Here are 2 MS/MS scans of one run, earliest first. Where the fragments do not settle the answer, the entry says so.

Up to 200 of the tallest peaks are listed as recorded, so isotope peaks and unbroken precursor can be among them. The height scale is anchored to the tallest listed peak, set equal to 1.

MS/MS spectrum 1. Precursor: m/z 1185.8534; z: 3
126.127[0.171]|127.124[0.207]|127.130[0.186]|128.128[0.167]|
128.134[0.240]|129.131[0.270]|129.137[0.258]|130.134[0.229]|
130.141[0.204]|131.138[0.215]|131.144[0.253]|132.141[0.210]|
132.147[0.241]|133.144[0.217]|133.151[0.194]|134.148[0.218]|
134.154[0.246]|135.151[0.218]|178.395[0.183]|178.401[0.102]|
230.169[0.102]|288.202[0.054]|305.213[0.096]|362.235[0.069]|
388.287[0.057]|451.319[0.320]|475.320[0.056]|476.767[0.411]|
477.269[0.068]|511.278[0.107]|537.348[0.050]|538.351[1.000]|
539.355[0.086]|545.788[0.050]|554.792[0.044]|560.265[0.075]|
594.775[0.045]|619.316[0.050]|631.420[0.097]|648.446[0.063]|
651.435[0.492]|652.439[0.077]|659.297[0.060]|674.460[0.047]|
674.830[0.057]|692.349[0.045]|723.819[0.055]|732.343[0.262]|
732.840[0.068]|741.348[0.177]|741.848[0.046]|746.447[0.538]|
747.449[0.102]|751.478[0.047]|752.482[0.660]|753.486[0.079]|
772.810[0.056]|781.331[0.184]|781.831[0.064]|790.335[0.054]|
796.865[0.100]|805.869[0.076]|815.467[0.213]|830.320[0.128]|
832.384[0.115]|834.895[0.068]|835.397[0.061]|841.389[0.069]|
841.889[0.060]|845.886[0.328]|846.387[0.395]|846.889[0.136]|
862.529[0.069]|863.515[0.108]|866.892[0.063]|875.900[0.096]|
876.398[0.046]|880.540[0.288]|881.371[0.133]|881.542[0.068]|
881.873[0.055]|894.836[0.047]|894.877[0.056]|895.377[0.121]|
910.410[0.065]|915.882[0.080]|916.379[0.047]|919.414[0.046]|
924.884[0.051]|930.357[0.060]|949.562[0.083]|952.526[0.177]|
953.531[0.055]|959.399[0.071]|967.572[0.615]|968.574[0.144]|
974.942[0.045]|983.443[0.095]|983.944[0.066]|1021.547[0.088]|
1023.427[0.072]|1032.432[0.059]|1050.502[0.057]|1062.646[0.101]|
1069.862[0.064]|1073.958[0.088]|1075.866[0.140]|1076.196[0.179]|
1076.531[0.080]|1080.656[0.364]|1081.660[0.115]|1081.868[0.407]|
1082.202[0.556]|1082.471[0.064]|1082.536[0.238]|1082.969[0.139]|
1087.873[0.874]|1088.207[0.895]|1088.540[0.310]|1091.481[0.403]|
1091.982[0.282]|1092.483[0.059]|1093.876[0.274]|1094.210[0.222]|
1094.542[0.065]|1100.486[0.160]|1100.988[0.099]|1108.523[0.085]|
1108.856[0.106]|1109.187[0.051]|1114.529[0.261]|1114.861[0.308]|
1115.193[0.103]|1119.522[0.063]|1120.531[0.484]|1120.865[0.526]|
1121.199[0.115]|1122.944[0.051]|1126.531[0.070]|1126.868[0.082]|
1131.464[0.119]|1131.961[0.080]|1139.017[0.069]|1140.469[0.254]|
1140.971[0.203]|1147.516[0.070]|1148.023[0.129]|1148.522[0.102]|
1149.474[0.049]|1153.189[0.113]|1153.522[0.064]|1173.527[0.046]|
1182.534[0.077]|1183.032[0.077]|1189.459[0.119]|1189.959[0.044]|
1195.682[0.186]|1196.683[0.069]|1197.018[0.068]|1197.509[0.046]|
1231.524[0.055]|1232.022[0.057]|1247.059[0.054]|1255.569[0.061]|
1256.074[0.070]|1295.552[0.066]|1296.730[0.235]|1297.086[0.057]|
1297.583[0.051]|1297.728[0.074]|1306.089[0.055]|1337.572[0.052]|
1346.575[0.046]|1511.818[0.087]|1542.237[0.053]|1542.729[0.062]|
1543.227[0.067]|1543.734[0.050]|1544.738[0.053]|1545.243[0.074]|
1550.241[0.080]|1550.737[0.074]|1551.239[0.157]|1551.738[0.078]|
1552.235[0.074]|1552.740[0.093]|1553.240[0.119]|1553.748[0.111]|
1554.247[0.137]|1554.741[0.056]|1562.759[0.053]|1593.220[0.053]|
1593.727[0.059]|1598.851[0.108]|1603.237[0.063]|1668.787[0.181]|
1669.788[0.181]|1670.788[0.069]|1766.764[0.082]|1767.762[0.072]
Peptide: [+304.2071]-GLRDS[+79.9663]HS[+79.9663]S[+79.9663]EEDEASSQTDLSQTISK[+304.2071]
Certainty: 90%
Also possible: none in contention
Modifications: a TMTpro tag on the N-terminus, phosphorylation on S5, phosphorylation on S7, phosphorylation on S8 and a TMTpro tag on K25; Intensity explained: 42%; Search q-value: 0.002; From protein: Torsin-1A-interacting protein 1 (TOR1AIP1, Q5JTV8); Residues: 150-174
Fragment annotation:
126.13	reporter
127.12	reporter
127.13	reporter
128.13	reporter
128.13	reporter
129.13	reporter
129.14	reporter
130.13	reporter
130.14	reporter
131.14	reporter
131.14	reporter
132.14	reporter
132.15	reporter
133.14	reporter
133.15	reporter
134.15	reporter
134.15	reporter
135.15	reporter
305.21	tag ion
362.24	b_1
451.32	y_1
475.32	b_2
476.77	b_6-H3PO4++
477.27	b_6-H3PO4++ iso1
538.35	y_2
539.36	y_2 iso1
560.27	b_7-H3PO4++
631.42	b_3
651.44	y_3
652.44	y_3 iso1
746.45	b_4
747.45	b_4 iso1
752.48	y_4
753.49	y_4 iso1
772.81	b_10-H3PO4++
815.47	b_5-H3PO4
830.32	b_11-H3PO4++
862.53	y_5-H2O
863.52	y_5-NH3
880.54	y_5
881.54	y_5 iso1
894.84	b_12-H3PO4++
930.36	b_13-H3PO4++
949.56	y_6-H2O
952.53	b_6-H3PO4
953.53	b_6-H3PO4 iso1
967.57	y_6
968.57	y_6 iso1
1050.50	b_6
1062.65	y_7-H2O
1080.66	y_7
1081.66	y_7 iso1
1119.52	b_7-H3PO4
1153.19	parent-H3PO4+++
1153.52	parent-H3PO4+++ iso1
1189.46	b_18-H3PO4++
1189.96	b_18-H3PO4++ iso1
1195.68	y_8
1196.68	y_8 iso1
1296.73	y_9
1297.73	y_9 iso1
1511.82	y_11
1598.85	y_12

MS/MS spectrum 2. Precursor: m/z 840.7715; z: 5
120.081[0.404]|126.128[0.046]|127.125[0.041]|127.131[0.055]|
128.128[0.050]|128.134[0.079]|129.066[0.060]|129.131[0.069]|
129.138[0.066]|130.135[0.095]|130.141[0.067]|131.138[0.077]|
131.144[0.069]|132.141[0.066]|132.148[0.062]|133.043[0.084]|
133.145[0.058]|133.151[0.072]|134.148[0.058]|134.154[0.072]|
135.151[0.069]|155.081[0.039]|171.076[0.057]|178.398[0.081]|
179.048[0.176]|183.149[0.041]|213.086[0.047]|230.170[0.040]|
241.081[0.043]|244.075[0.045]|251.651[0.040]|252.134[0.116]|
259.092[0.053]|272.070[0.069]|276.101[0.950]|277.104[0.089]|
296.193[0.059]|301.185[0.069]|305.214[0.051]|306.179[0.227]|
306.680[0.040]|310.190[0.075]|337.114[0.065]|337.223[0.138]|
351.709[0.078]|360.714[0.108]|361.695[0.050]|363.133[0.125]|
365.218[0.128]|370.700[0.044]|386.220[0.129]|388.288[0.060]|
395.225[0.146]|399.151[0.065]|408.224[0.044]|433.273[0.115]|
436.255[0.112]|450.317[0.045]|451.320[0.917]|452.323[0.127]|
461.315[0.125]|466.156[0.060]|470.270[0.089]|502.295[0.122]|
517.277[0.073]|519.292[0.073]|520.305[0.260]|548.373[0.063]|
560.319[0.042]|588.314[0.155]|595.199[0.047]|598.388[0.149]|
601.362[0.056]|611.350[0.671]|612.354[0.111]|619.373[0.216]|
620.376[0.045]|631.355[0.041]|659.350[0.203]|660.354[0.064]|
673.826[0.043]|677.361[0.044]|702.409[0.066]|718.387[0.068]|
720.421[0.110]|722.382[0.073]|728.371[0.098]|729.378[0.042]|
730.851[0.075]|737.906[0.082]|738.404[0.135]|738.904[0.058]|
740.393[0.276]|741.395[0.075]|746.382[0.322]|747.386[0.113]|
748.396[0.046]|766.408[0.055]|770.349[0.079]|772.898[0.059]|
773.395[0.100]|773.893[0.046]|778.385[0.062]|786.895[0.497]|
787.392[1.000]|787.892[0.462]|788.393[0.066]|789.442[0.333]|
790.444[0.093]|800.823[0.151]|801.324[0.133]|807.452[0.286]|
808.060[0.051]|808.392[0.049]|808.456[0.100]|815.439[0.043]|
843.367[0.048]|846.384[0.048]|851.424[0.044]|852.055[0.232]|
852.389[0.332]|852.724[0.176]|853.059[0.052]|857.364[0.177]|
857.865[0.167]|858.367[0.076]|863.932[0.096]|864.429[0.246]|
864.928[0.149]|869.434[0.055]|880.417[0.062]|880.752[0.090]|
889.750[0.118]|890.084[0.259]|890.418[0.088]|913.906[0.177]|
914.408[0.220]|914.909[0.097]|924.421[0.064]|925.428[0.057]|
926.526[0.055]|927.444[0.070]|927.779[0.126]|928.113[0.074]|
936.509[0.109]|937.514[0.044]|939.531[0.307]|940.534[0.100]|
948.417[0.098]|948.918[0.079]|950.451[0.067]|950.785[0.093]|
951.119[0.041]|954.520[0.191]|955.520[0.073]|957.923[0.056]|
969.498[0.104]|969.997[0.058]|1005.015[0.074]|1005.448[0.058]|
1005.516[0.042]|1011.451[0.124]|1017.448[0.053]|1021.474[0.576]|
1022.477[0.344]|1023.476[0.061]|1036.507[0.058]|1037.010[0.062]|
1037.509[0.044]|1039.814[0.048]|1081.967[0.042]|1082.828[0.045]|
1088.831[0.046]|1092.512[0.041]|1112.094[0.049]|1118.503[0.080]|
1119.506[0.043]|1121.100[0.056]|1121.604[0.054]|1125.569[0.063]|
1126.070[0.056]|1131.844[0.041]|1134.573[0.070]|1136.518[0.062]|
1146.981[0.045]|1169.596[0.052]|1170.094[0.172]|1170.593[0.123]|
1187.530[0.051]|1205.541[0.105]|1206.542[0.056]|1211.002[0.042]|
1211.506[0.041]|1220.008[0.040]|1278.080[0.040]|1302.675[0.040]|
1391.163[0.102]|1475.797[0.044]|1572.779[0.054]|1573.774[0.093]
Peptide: [+304.2071]-QSVTSFPDADAFHHQVHDDDLLS[+79.9663]S[+79.9663]SEEEC[+57.0215]K[+304.2071] picked at isotope +1
Certainty: 35%
Also possible: [+304.2071]-QSVTSFPDADAFHHQVHDDDLLS[+79.9663]SS[+79.9663]EEEC[+57.0215]K[+304.2071] picked at isotope +1 - 25%; [+304.2071]-QSVTSFPDADAFHHQVHDDDLLSS[+79.9663]S[+79.9663]EEEC[+57.0215]K[+304.2071] picked at isotope +1 - 25%
Positional isomers that this scan does not fully resolve.
From protein: Emerin (EMD, P50402); Residues: 119-148
Fragment annotation (top candidate):
120.08	Imm-F
126.13	reporter
127.13	reporter
127.13	reporter
128.13	reporter
128.13	reporter
129.13	reporter
129.14	reporter
130.14	reporter
130.14	reporter
131.14	reporter
131.14	reporter
132.14	reporter
132.15	reporter
133.04	Imm-C(cam)
133.15	reporter
133.15	reporter
134.15	reporter
134.15	reporter
135.15	reporter
305.21	tag ion
306.18	y_2++
306.68	y_2++ iso1
361.70	y_3-H2O++
370.70	y_3++
399.15	int PDAD
433.27	b_1
451.32	y_1
452.32	y_1 iso1
502.30	b_2-H2O
520.31	b_2
601.36	b_3-H2O
611.35	y_2
612.35	y_2 iso1
619.37	b_3
620.38	b_3 iso1
702.41	b_4-H2O
720.42	b_4
722.38	y_3-H2O
740.39	y_3
741.40	y_3 iso1
789.44	b_5-H2O
790.44	b_5-H2O iso1
807.45	b_5
808.46	b_5 iso1
851.42	y_4-H2O
852.06	b_20+++
852.39	b_20+++ iso1
852.72	b_20+++ iso2
853.06	b_20+++ iso3
869.43	y_4
889.75	b_21+++
890.08	b_21+++ iso1
890.42	b_21+++ iso2
926.53	a_6
927.44	b_22+++
927.78	b_22+++ iso1
928.11	b_22+++ iso2
936.51	b_6-H2O
937.51	b_6-H2O iso1
954.52	b_6
955.52	b_6 iso1
1036.51	b_16++
1037.01	b_16++ iso1
1037.51	b_16++ iso2

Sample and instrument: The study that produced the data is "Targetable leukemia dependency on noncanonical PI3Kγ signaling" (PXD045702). The sample was sourced from Homo sapiens. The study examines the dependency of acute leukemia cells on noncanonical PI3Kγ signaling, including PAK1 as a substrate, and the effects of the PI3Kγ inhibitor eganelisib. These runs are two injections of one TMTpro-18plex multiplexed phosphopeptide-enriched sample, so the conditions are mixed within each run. Recorded for this sample: extract: phosphopeptide enrichment (Fe-NTA). The proteins underwent trypsin digestion. For these measurements the instrument was Orbitrap Fusion Lumos and fragmentation was done by HCD.